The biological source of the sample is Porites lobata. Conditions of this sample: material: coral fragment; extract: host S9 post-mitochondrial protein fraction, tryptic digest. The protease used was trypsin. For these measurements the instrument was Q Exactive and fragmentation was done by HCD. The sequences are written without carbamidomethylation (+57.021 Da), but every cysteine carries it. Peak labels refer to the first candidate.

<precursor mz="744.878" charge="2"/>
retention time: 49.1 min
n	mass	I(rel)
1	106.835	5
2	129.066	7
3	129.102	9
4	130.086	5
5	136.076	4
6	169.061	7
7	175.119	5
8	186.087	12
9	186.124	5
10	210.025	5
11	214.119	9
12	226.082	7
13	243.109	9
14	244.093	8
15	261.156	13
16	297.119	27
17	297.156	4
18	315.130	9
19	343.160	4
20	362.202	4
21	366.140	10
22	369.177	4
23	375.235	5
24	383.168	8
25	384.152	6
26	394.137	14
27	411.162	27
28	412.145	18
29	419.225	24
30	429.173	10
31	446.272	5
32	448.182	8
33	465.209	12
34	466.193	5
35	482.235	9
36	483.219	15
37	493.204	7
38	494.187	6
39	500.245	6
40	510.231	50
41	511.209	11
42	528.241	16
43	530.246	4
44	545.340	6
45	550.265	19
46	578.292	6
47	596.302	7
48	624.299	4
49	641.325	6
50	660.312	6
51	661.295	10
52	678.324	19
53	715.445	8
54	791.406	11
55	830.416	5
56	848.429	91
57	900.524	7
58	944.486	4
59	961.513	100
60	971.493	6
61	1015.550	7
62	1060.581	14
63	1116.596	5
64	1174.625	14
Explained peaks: 261.156 (y2 +NK), 362.202 (y3 +T), 419.225 (y4 +G), 550.265 (y5 +M), 678.324 (y6 +Q), 791.406 (y7 +L), 848.429 (y8 +G), 961.513 (y9 +I), 1060.581 (y10 +V), 1174.625 (y11 +N), 315.130 (b3 +EGQ), 429.173 (b4 +N), 528.241 (b5 +V), 641.325 (b6 +I), 129.102 (y1-H2O), 130.086 (y1-NH3), 660.312 (y6-H2O), 661.295 (y6-NH3), 830.416 (y8-H2O), 944.486 (y9-NH3), 169.061 (b2-H2O), 297.119 (b3-H2O), 411.162 (b4-H2O), 412.145 (b4-NH3), 510.231 (b5-H2O), 511.209 (b5-NH3), 624.299 (b6-NH3), 500.245 (a5), 186.087 (int. GQ), 186.124 (int. NV-CO), 214.119 (int. NV), 243.109 (int. QN)
Assignment: EGQNVIGLQMGTNK
ID confidence: likely, 65%
Competing matches: EGQNVIGIQMGTNK (unlikely, 35%)
I/L variants: identical fragment masses.
Observed mass: 1487.741 Da